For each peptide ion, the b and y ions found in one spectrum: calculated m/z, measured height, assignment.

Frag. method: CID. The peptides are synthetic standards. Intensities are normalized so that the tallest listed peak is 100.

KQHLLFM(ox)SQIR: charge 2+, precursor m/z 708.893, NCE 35
257.161, 8 "b2+"
288.203, 9 "y2+"
310.698, 1 "b5++"
384.232, 2 "b6++"
394.220, 15 "b3+"
399.202, 4 "y6++"
416.262, 5 "y3+"
455.744, 1 "y7++"
457.749, 3 "b7++"
501.266, 3 "b8++"
503.294, 19 "y4+"
507.304, 33 "b4+"
512.286, 5 "y8++"
565.295, 4 "b9++"
580.816, 98 "y9++"
620.388, 36 "b5+"
644.845, 64 "y10++"
650.329, 37 "y5+"
767.456, 9 "b6+"
797.397, 88 "y6+"
910.482, 100 "y7+"
914.492, 6 "b7+"
1001.524, 3 "b8+"
1023.566, 51 "y8+"
1129.582, 3 "b9+"
1160.625, 66 "y9+"
1242.666, 14 "b10+"
1288.683, 9 "y10+"

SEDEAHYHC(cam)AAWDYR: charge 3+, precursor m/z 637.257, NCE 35
217.082, 2 "b2+"
227.108, 1 "y3++"
320.148, 1 "y4++"
332.109, 2 "b3+"
335.127, 1 "b6++"
338.182, 41 "y2+"
355.666, 1 "y5++"
391.185, 1 "y6++"
453.209, 2 "y3+"
461.151, 1 "b4+"
471.200, 5 "y7++"
485.188, 3 "b8++"
532.189, 1 "b5+"
539.730, 2 "y8++"
565.204, 14 "b9++"
600.722, 14 "b10++"
621.261, 8 "y9++"
639.289, 1 "y4+"
669.247, 3 "b6+"
689.791, 7 "y10++"
710.326, 8 "y5+"
725.309, 8 "y11++"
729.281, 2 "b12++"
781.363, 7 "y6+"
786.794, 100 "b13++"
789.831, 7 "y12++"
832.311, 1 "b7+"
847.344, 27 "y13++"
868.326, 1 "b14++"
941.393, 5 "y7+"
969.370, 4 "b8+"
1078.452, 1 "y8+"
1129.400, 1 "b9+"
1200.438, 1 "b10+"
1241.516, 1 "y9+"
1271.475, 1 "b11+"
1378.575, 1 "y10+"

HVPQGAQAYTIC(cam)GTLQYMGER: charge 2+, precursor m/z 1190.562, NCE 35
361.183, 7 "y3+"
462.246, 1 "b4+"
492.223, 12 "y4+"
519.267, 2 "b5+"
527.259, 1 "b10++"
583.801, 1 "b11++"
590.305, 5 "b6+"
607.768, 1 "y10++"
655.287, 29 "y5+"
664.310, 1 "y11++"
718.363, 8 "b7+"
783.345, 22 "y6+"
789.400, 10 "b8+"
796.366, 1 "y13++"
799.393, 9 "b15++"
831.884, 1 "y14++"
863.422, 1 "b16++"
896.429, 21 "y7+"
931.432, 5 "y16++"
944.954, 1 "b17++"
952.464, 19 "b9+"
959.943, 3 "y17++"
997.477, 10 "y8+"
1010.474, 1 "b18++"
1023.972, 3 "y18++"
1038.985, 1 "b19++"
1053.511, 7 "b10+"
1054.499, 65 "y9+"
1122.033, 55 "y20++"
1166.595, 24 "b11+"
1214.529, 100 "y10+"
1326.626, 12 "b12+"
1327.613, 46 "y11+"
1383.647, 2 "b13+"
1428.661, 70 "y12+"
1484.695, 5 "b14+"
1591.724, 57 "y13+"
1597.779, 6 "b15+"
1662.761, 37 "y14+"
1725.838, 9 "b16+"
1790.820, 21 "y15+"
1861.857, 8 "y16+"
1888.901, 4 "b17+"
1918.879, 23 "y17+"

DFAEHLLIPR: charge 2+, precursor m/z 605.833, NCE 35
175.119, 5 "y1+"
263.103, 20 "b2+"
272.172, 69 "y2+"
300.624, 1 "b5++"
306.216, 1 "y5++"
334.140, 12 "b3+"
357.166, 1 "b6++"
374.745, 45 "y6++"
385.256, 60 "y3+"
439.266, 11 "y7++"
463.182, 7 "b4+"
470.250, 3 "b8++"
474.785, 83 "y8++"
498.340, 92 "y4+"
548.319, 100 "y9++"
600.241, 9 "b5+"
611.424, 53 "y5+"
713.325, 58 "b6+"
748.483, 75 "y6+"
826.409, 60 "b7+"
877.525, 28 "y7+"
939.493, 67 "b8+"
948.562, 21 "y8+"
1036.546, 2 "b9+"
1095.631, 1 "y9+"

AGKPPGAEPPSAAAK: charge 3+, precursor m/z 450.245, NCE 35
129.066, 2 "b2+"
129.084, 2 "b3++"
145.097, 1 "y3++"
147.113, 1 "y1+"
218.150, 1 "y2+"
224.132, 1 "y5++"
226.137, 1 "b5++"
254.648, 1 "b6++"
257.161, 2 "b3+"
272.658, 2 "y6++"
289.187, 1 "y3+"
290.166, 6 "b7++"
321.184, 100 "y7++"
354.214, 2 "b4+"
354.687, 75 "b8++"
360.224, 1 "y4+"
385.706, 4 "y8++"
403.214, 7 "b9++"
421.224, 3 "y9++"
447.256, 1 "y5+"
449.735, 1 "y10++"
451.266, 1 "b5+"
495.256, 4 "b11++"
498.261, 1 "y11++"
508.288, 2 "b6+"
544.309, 13 "y6+"
546.788, 5 "y12++"
566.293, 2 "b13++"
579.325, 7 "b7+"
610.835, 7 "y13++"
639.346, 5 "y14++"
641.362, 49 "y7+"
708.367, 36 "b8+"
770.404, 1 "y8+"
902.473, 1 "b10+"
989.505, 1 "b11+"

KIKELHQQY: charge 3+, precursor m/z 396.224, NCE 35
182.081, 24 "y1+"
242.186, 1 "b2+"
250.166, 1 "b4++"
288.132, 1 "y4++"
310.140, 1 "y2+"
344.674, 1 "y5++"
370.281, 2 "b3+"
375.237, 32 "b6++"
409.196, 1 "y6++"
438.198, 1 "y3+"
439.266, 6 "b7++"
503.296, 100 "b8++"
529.785, 5 "y8++"
575.257, 1 "y4+"
612.408, 1 "b5+"
877.525, 1 "b7+"

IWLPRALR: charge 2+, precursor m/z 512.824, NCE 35
175.119, 36 "y1+"
258.174, 1 "y4++"
288.203, 4 "y2+"
300.171, 100 "b2+"
306.701, 35 "y5++"
359.240, 13 "y3+"
363.243, 29 "y6++"
369.227, 2 "b6++"
413.255, 10 "b3+"
425.769, 3 "b7++"
456.282, 64 "y7++"
510.307, 1 "b4+"
515.341, 1 "y4+"
612.394, 52 "y5+"
666.409, 14 "b5+"
725.478, 28 "y6+"
737.446, 10 "b6+"
850.530, 61 "b7+"
911.557, 5 "y7+"